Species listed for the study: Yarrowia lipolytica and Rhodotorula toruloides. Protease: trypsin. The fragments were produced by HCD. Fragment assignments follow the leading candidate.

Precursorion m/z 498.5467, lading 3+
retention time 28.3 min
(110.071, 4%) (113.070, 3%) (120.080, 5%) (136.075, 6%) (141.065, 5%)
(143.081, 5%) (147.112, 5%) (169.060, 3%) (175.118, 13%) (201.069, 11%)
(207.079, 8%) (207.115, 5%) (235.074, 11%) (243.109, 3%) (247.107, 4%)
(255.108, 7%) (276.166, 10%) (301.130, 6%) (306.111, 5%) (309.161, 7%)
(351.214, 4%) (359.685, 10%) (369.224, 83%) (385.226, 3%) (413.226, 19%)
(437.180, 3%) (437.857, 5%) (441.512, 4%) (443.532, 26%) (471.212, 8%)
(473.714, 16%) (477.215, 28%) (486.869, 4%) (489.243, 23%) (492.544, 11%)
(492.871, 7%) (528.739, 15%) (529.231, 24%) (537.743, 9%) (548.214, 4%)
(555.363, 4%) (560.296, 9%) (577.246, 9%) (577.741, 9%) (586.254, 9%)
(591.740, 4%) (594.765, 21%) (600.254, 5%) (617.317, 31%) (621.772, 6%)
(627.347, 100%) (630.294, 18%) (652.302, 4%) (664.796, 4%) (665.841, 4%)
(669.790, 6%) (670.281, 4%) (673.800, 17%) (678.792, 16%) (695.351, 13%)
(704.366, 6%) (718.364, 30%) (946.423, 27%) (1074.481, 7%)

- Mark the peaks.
  y1 (175.118), y2 (276.166), y3 (413.226), y3++ (207.115), y4 (560.296), y5 (617.317), y5++ (309.161), y6 (718.364), y6++ (359.685), y7 (946.423), y7++ (473.714), y8 (1074.481), y8++ (537.743), y9++ (594.765), y11++ (673.800), b2 (235.074), b3 (306.111), b5 (548.214), y8-H2O++ (528.739), y8-NH3++ (529.231), y9-NH3++ (586.254), y10-NH3++ (621.772), y11-H2O++ (664.796), a2 (207.079), precursor-CH4SO+++ (477.215), precursor-H2O+++ (492.544), precursor-NH3+++ (492.871), internal NQ (243.109), immonium H (110.071), immonium F (120.080)

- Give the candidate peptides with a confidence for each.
  M[+15.9949]SANQC[+125.0477]TGFHTR
Confidence: 0.99

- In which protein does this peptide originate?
  RHTO0S09e07470g1_1 (RHTO0S_09e07470g, A0A061B4D8, Rhodotorula toruloides), residues 317 to 328 (not unique: other genes encoding it, 5).

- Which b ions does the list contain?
  b2, b3 and b5.

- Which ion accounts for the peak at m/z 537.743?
  m/z 537.743 is due to y8++, that is, the last 8 residues (QCTGFHTR), charge 2+.

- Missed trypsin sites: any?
  The peptide contains none.